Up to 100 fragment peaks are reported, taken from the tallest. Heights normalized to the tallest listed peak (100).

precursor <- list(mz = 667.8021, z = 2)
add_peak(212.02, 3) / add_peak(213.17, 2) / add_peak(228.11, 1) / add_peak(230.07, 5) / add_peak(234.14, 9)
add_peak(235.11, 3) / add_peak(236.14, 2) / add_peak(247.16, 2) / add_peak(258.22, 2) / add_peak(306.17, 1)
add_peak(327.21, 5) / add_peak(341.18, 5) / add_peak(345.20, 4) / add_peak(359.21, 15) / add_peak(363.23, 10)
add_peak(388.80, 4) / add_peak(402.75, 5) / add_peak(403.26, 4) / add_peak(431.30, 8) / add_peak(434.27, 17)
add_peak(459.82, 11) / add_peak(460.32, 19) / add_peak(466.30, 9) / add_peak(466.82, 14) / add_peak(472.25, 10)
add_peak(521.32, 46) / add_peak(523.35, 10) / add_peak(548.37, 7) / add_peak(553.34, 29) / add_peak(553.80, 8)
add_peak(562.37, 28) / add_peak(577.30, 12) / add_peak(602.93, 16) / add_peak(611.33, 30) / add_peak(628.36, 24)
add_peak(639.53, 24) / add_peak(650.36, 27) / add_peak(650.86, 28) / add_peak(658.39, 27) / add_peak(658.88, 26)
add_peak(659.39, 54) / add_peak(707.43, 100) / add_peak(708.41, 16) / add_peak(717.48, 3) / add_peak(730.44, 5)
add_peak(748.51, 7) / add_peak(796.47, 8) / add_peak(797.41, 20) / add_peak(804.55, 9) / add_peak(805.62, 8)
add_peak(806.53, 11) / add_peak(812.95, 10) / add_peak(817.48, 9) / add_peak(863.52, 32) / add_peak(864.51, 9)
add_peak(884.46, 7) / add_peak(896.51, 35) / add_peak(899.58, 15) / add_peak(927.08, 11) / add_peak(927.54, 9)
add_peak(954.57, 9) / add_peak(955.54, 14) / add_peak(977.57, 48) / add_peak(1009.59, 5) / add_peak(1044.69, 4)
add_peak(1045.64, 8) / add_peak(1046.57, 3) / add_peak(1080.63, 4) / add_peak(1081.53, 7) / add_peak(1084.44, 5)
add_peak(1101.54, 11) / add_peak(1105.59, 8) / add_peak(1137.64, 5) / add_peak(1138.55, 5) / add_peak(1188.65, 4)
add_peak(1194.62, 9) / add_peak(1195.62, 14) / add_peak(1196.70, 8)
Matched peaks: y2 234.14 | y3 363.23 | y4 434.27 | y5 521.32 | y6 707.43 | y7 806.53 | y8 863.52 | y9 977.57 | y10 1105.59 | y10(2+) 553.34 | b2 230.07 | b4 472.25 | b6 628.36 | b10 1101.54 | b11 1188.65 | b2-H2O 212.02 | b2-NH3 213.17 | b3-NH3 341.18 | b6-NH3 611.33 | b7-H2O 796.47 | b7-NH3 797.41 | b8-NH3 884.46 | b9-H2O 954.57 | b9-NH3 955.54 | b10-NH3 1084.44 | prec-H2O(2+) 658.88 | y6 13C 708.41 | y8 13C 864.51
Call: DNQNGVWSAESK, 99%
Chemical formula: C55H83N17O22
Monoisotopic mass: 1333.5899 Da
Error: -0.2 ppm
Backbone bonds with an ion: 10 of 11

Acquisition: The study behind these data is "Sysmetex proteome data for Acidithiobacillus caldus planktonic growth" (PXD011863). The sample derives from Acidithiobacillus caldus. Recorded for this sample: material: planktonic cells. Protease: trypsin. The instrument used was LTQ Orbitrap Elite. Fragment m/z values are accurate only to about 0.5.